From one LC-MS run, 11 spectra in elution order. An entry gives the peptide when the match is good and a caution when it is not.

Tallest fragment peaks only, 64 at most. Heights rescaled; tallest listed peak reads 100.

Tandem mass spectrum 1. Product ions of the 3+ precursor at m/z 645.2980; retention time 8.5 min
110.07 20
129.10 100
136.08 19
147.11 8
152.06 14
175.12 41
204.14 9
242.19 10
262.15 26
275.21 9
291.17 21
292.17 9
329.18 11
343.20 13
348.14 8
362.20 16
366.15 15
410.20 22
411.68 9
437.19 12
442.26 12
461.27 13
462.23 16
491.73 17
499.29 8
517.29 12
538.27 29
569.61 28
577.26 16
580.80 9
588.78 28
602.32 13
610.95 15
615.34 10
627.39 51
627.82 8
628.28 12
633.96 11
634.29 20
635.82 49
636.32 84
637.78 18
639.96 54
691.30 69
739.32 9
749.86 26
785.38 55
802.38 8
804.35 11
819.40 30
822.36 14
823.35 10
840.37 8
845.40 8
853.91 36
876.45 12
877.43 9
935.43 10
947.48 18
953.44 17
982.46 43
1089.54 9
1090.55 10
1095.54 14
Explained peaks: none
Call: no reliable match
Observed mass: 1932.872 Da

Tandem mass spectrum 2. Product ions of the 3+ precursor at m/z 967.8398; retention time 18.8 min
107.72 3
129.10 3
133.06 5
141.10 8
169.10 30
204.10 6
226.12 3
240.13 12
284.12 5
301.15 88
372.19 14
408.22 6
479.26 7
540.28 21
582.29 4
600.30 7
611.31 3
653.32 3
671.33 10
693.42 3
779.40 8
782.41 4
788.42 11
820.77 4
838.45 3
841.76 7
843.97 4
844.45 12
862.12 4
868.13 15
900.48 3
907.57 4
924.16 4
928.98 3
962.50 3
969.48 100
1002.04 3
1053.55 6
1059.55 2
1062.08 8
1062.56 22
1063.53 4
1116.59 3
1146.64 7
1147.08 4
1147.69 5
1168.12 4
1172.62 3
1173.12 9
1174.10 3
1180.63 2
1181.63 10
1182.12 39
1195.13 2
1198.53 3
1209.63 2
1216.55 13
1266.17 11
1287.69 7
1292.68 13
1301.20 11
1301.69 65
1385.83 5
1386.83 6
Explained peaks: none
Call: none found
Observed mass: 2900.498 Da

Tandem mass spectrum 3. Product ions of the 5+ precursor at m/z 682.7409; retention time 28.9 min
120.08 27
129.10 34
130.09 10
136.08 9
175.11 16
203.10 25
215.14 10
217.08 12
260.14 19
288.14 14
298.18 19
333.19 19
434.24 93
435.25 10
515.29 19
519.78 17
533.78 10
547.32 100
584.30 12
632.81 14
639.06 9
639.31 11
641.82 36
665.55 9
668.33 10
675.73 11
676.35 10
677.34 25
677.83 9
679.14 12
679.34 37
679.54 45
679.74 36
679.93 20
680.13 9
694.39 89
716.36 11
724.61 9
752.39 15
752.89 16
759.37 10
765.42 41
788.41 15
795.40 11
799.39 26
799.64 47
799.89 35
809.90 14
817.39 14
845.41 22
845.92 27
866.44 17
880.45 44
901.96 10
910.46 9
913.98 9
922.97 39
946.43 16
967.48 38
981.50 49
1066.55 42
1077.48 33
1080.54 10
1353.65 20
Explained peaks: none
Call: unassigned
Observed mass: 3408.668 Da
Part of the spectrum fits: TTLITHQDGVTDAFLTTGR, charge 3, m/z 683.02; its peaks: b2 203.10, y3 333.19, y4 434.24, y5 547.32, y6 694.39, y7 765.42, y8 880.45, b8 910.46, y9 981.50, b10 1066.55

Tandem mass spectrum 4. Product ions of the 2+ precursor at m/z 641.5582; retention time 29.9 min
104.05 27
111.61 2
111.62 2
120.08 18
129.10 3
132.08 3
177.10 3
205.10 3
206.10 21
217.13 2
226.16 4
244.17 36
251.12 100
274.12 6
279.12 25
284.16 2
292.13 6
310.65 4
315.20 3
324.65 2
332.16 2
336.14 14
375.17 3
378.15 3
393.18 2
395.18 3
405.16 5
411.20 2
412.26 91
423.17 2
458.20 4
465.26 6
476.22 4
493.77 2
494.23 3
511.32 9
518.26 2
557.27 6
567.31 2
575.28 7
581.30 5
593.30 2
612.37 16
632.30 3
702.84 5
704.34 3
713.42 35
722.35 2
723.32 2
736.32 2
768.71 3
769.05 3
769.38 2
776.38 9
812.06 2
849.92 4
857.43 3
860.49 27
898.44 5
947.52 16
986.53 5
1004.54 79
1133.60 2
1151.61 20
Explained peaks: none
Call: unknown
Observed mass: 1281.102 Da
Part of the spectrum fits: MFGSFTTVPAPK, charge 2, m/z 641.83; its peaks: y2 244.17, b2 279.12, y3 315.20, b3 336.14, y4 412.26, b4 423.17, y5 511.32, y6 612.37, y7 713.42, y8 860.49, y9 947.52, y10 1004.54, y11 1151.61

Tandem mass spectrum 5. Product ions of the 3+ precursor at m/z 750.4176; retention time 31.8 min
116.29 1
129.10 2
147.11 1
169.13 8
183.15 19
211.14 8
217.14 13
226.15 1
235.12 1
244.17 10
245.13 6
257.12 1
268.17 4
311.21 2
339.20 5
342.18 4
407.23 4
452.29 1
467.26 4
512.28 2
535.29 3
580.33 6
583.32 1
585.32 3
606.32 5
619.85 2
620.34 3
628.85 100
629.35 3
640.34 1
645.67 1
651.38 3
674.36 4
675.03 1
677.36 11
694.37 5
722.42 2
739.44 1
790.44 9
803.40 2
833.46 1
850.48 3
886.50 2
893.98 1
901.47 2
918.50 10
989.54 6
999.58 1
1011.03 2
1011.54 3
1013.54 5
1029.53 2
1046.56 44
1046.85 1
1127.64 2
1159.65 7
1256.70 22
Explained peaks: none
Call: not identified
Observed mass: 2248.231 Da

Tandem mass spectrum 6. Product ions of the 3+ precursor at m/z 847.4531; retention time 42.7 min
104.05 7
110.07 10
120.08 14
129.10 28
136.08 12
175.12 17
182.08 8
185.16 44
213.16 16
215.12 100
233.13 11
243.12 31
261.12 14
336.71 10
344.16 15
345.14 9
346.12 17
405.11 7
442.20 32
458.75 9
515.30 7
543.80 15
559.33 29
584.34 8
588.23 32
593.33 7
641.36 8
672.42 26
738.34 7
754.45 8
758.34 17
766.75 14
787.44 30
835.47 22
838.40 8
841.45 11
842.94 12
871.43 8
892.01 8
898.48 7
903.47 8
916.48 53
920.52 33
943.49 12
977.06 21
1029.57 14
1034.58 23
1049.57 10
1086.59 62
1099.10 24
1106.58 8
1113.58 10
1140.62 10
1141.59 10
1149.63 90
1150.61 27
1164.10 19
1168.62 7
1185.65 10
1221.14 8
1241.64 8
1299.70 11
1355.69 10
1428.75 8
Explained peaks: none
Call: unassigned
Observed mass: 2539.337 Da

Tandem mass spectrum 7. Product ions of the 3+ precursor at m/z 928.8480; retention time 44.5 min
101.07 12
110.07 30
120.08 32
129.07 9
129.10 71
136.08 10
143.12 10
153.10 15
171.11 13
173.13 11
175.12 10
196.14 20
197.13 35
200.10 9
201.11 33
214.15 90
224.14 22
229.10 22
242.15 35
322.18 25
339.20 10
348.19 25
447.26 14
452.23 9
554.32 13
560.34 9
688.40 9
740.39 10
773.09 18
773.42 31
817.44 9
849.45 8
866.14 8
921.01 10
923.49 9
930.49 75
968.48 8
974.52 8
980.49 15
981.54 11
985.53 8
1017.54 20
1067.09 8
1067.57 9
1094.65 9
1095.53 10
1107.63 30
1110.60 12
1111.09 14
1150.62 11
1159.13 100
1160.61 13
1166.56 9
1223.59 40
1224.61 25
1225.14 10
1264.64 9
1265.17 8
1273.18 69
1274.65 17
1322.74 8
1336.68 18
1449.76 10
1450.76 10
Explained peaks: none
Call: unidentified
Observed mass: 2783.522 Da
Part of the spectrum fits: QLPMPSVSGAQIKLLGADYEQLVNSK, charge 3, m/z 929.50; its peaks: b2 242.15, b3 339.20, y3 348.19, y4 447.26, y5 560.34, y6 688.40, y7 817.44, b10 968.48, y9 1095.53, y11 1223.59, y12 1336.68, y13 1449.76

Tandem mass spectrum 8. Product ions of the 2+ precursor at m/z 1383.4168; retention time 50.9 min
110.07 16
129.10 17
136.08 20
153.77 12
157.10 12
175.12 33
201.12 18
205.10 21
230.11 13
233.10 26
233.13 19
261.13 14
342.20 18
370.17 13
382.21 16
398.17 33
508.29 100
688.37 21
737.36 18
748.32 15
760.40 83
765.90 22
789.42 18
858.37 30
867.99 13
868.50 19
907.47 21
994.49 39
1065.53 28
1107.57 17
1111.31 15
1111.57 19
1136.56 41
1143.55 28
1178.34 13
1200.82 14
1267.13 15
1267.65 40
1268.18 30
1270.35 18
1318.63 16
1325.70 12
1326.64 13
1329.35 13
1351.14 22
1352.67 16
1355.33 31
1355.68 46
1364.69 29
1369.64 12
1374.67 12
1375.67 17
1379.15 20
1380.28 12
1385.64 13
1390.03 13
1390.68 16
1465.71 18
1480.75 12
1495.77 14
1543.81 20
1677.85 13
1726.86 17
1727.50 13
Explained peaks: none
Call: unknown
Observed mass: 2764.819 Da

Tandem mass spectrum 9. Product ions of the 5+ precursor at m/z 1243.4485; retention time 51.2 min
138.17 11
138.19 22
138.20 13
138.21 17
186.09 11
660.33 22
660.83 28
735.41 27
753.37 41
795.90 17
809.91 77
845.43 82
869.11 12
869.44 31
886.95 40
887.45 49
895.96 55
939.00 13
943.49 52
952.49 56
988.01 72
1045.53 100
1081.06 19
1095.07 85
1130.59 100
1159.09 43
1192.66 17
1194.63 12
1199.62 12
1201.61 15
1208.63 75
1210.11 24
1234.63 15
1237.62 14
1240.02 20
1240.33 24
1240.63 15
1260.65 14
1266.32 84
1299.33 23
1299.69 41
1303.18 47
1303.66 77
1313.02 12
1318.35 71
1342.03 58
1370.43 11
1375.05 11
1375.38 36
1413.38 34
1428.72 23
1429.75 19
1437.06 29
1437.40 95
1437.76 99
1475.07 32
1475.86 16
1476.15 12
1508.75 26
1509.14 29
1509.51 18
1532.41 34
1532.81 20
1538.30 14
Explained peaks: none
Call: unassigned
Observed mass: 6212.206 Da

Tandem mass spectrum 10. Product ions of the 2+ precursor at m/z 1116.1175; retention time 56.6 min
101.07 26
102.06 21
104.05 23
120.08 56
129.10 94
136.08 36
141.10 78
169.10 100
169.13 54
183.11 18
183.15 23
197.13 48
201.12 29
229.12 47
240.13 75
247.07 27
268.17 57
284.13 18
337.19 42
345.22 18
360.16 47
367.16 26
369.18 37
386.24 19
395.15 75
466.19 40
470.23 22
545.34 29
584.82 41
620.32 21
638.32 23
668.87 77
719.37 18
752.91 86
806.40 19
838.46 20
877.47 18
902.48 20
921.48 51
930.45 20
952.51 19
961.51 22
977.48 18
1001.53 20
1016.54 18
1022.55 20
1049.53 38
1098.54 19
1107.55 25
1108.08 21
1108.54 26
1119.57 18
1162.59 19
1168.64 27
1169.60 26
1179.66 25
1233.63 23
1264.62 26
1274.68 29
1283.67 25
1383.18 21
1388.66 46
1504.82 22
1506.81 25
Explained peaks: none
Call: unassigned
Observed mass: 2230.220 Da

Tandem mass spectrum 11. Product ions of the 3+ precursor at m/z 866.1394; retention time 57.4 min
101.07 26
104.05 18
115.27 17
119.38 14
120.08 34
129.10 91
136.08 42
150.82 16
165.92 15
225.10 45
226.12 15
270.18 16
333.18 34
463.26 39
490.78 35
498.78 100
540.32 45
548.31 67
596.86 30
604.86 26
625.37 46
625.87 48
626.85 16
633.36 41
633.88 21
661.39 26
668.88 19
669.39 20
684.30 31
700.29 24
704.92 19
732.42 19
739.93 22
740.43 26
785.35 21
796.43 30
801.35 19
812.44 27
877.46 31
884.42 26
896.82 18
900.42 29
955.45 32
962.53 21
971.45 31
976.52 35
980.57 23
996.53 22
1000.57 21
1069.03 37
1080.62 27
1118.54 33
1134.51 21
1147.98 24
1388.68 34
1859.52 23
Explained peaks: none
Call: unassigned
Observed mass: 2595.396 Da

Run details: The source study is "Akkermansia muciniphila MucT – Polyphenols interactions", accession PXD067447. The sample is from Akkermansia muciniphila ATCC BAA-835. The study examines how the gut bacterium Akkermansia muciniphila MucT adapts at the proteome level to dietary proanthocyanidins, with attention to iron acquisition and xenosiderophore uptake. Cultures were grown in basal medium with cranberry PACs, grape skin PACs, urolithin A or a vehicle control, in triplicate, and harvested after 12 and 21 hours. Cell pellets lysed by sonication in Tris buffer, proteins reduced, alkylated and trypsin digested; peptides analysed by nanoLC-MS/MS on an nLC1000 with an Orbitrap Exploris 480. Recorded for this sample: strain: MucT (ATCC BAA-835); material: cells; medium: basal medium; treatment: vehicle control; time: 21 h. Enzymatic digestion was performed using trypsin. Instrument: Orbitrap Exploris 480; fragmentation: HCD.